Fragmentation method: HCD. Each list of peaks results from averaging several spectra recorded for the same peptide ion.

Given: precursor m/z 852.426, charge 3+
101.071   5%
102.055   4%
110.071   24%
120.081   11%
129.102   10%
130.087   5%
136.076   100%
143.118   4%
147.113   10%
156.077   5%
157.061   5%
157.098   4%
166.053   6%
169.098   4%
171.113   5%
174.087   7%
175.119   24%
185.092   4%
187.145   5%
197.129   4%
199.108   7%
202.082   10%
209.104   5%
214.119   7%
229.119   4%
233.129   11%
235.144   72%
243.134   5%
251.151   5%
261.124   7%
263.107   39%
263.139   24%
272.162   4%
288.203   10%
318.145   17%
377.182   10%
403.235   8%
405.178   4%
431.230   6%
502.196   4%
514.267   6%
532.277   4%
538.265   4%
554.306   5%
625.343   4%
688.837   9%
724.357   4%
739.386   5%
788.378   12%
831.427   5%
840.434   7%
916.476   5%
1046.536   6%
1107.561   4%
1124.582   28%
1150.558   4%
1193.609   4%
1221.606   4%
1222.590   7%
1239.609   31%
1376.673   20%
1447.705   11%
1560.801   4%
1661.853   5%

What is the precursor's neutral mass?
In daltons, 2554.256, from (m/z − 1.00728) × 3.

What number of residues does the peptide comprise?
23 residues long.

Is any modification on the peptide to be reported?
Yes. On the peptide: deamidation on N13.

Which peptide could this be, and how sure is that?
YVNSPYGITLAHN[Deamidated]GNLTNAHELR
Certainty: near certain, 99%

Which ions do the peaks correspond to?
imm Y = 136.08 | a2 = 235.14 | y11 = 1239.61 | y10 = 1124.58 | y1 = 175.12 | imm H = 110.07 | b2 = 263.14 | y12 = 1376.67 | int PYG = 318.15 | y13 = 1447.71 | int PY-28 = 233.13 | b3 = 377.18 | y2 = 288.20 | int NS = 202.08 | y12^2 = 688.84 | int VN = 214.12 | y7 = 840.43 | y11-17 = 1222.59 | int PY = 261.12 | int NS-28 = 174.09 | y19^2 = 1046.54 | int PYGI = 431.23 | int EL = 243.13 | y15 = 1661.85 | y15^2 = 831.43 | y4 = 554.31 | y17^2 = 916.48 | y6 = 739.39 | int AH = 209.10 | int GI = 171.11 | y14 = 1560.80 | y5 = 625.34 | int GIT = 272.16 | int SP = 185.09 | int GI-28 = 143.12 | int SP-28 = 157.10 | int PYGIT = 532.28 | y11-18 = 1221.61 | int SPYG = 405.18 | imm E = 102.06 | y10-17 = 1107.56

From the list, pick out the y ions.
y1, y2, y4, y5, y6, y7, y10, y11, y12, y13, y14, y15, y17 and y19.

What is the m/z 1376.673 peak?
The peak at m/z 1376.673 is y12: the last 12 residues (HNGNLTNAHELR), charge 1+.

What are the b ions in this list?
b2 and b3.